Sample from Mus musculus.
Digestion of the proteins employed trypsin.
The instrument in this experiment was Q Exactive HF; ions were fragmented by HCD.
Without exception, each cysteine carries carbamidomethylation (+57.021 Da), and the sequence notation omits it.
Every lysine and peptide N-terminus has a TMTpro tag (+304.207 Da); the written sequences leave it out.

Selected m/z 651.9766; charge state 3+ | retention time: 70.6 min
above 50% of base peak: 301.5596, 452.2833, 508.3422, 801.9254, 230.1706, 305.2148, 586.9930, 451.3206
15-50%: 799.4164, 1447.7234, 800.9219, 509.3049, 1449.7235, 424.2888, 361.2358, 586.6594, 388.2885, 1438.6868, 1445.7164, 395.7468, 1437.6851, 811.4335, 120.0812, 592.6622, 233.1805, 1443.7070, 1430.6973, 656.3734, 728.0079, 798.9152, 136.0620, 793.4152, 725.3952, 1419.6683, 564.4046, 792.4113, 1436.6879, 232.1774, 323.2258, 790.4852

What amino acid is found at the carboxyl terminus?
Residue: lysine (K).

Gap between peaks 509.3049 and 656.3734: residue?
They sit 147.0685 apart, and that matches phenylalanine (F) (residue mass 147.0684).

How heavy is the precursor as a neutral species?
1952.908 Da [(m/z − 1.00728) × 3].

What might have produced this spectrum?
FGFS[Phospho]QDS[Phospho]GRGK
Confidence: firm

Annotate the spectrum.
120.0812 imm F
305.2148 cleaved tag
361.2358 y4(2+)
395.7468 y5-H3PO4(2+)
424.2888 a1
451.3206 y1
452.2833 b1
508.3422 y2
509.3049 b2
656.3734 b3
725.3952 b4-H3PO4
790.4852 y5-H3PO4

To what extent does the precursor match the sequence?
Error +1.8 ppm vs. calculated m/z 651.9754.

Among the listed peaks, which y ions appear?
y1, y2 and y4.

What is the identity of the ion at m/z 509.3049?
m/z 509.3049 is due to b2, that is, the first 2 residues (FG), charge 1+.

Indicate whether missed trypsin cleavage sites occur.
Missed sites: 1, after R9.